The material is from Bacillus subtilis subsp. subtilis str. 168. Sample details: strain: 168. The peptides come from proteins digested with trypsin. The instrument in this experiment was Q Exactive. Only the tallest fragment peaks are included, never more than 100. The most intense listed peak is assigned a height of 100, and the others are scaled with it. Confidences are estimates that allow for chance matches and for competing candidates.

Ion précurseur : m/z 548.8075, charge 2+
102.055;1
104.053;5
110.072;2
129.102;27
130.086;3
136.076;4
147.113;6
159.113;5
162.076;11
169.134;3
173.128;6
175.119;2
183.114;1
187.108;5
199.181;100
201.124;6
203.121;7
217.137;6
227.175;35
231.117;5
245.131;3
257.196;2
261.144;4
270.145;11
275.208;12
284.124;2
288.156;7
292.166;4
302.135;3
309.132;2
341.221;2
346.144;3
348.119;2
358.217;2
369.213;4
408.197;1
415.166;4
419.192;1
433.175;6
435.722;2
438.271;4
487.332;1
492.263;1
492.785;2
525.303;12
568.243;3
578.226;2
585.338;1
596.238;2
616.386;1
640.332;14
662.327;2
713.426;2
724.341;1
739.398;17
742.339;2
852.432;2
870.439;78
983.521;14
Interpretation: IIMVDSYKK [good] / LIMVDSYKK [speculative]
PTMs: none | Chemical formula: C50H85N11O14S | Calculated monoisotopic mass: 1095.5998 Da | Matched intensity: 79% | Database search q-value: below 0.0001 | Precursor neutral mass: 1095.600 Da
Identified fragments under the best match:
104.053,imm. M
129.102,y1-H2O
130.086,y1-NH3
136.076,imm. Y
147.113,y1
199.181,a2
203.121,int(MV-CO)
217.137,int(IM-CO)
227.175,b2
231.117,int(MV)
245.131,int(IM)
257.196,y2-H2O
275.208,y2
284.124,int(VDS-H2O)
292.166,int(YK)
302.135,int(VDS)
346.144,int(MVD)
358.217,b3
433.175,int(MVDS)
435.722,y7++
438.271,y3
492.263,y8++
525.303,y4
640.332,y5
739.398,y6
852.432,y7-H2O
870.439,y7
983.521,y8